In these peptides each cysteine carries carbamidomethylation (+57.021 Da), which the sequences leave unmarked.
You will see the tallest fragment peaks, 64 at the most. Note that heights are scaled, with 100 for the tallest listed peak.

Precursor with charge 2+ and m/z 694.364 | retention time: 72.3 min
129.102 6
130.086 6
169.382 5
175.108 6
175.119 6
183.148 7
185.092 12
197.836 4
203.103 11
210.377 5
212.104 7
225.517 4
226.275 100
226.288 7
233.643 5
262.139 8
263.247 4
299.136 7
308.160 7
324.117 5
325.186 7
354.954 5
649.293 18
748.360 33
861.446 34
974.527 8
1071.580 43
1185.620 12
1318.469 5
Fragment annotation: 129.10 -> y1-H2O, 130.09 -> y1-NH3, 175.11 -> a2, 185.09 -> b2-H2O, 203.10 -> b2, 212.10 -> NP internal, 262.14 -> y2, 299.14 -> b3-H2O, 325.19 -> NPI internal, 649.29 -> y6, 748.36 -> y7, 861.45 -> y8, 974.53 -> y9, 1071.58 -> y10, 1185.62 -> y11
Top candidate: TTNPIIVSGGWDK
Estimated confidence: confident, 99%
Alternatives: n/a
Modified residues: none | Matched intensity: 56% | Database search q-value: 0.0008 | Precursor neutral mass: 1386.713 Da | Specificity: one end was not made by the enzyme

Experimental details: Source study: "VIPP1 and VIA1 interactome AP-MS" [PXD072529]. The study's record names Synechocystis sp. PCC 6803 and Chlamydomonas reinhardtii. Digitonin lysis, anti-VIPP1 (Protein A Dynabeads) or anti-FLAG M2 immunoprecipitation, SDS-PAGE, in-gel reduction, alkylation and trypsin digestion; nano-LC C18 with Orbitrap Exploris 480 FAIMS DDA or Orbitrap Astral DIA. Sample conditions: extract: co-immunoprecipitation eluate, in-gel trypsin digest. Protease: trypsin. Fragmentation technique: HCD.